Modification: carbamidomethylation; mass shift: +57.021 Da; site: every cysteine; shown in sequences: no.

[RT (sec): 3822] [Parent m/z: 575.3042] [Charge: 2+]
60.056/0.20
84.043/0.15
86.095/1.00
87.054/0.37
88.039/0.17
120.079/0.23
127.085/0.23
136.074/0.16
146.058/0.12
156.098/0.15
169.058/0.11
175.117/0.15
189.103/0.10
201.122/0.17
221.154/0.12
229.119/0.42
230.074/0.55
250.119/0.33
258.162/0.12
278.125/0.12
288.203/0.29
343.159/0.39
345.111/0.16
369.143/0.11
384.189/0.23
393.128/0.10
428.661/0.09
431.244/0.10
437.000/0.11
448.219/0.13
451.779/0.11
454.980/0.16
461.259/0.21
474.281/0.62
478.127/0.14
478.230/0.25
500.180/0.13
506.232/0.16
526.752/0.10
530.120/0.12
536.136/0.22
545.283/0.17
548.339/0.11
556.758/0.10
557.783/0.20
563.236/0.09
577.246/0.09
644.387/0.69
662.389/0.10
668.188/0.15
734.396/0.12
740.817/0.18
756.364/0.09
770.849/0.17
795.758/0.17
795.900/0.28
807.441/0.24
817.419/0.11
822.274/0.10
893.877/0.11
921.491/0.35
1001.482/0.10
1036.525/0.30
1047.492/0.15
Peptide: IDNYGIWLR (prob. 99%)
Molecular formula: C54H80N14O14; Theoretical neutral mass: 1148.5978 Da; Cleavages seen: 8 of 8; Source protein: 60S ribosomal protein L18a (L484_009910, W9QC04); Precursor neutral mass: 1148.594 Da; Order taken from the database: none
Peak assignments:
- immonium L/I, 86.095
- immonium N, 87.054
- immonium D, 88.039
- immonium Y, 136.074
- y1, 175.117
- a2, 201.122
- b2, 229.119
- int DN, 230.074
- y2, 288.203
- b3, 343.159
- int NYGI, 448.219
- y7++, 461.259
- y3, 474.281
- a4, 478.230
- b4, 506.232
- b5, 563.236
- y5, 644.387
- y6, 807.441
- y7, 921.491
- y8, 1036.525

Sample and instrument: The sample material stems from Morus alba. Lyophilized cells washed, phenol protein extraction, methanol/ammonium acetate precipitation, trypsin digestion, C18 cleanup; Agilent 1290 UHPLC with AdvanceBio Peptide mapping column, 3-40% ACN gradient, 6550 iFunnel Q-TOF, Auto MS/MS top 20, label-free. Experimental condition: material: suspension culture cells; extract: total protein, phenol extraction, tryptic digest; time: 72 h. The protein sample was treated with trypsin for digestion. The spectra come from 6550 iFunnel Q-TOF LC/MS, and fragmentation was by CID.